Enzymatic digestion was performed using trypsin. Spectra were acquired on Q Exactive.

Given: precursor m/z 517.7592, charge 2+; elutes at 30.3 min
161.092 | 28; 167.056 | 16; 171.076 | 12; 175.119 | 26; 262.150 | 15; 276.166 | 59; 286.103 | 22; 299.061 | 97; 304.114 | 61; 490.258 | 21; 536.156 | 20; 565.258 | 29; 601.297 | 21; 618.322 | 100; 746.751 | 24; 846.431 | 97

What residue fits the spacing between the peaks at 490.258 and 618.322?
Delta = 128.064; match: glutamine (Q) (residue mass 128.059).

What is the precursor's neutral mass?
1033.504 Da, which is the difference m/z − 1.00728 multiplied by 2.

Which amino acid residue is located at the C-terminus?
Arginine (R).

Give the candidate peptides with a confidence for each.
TSDLQEVSR
Posterior probability: 0.99
Competing matches: nothing close

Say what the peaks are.
- 161.092: a2
- 171.076: b2-H2O
- 175.119: y1
- 262.150: y2
- 286.103: b3-H2O
- 304.114: b3
- 490.258: y4
- 601.297: y5-NH3
- 618.322: y5
- 846.431: y7

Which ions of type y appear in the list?
y1, y2, y4, y5 and y7.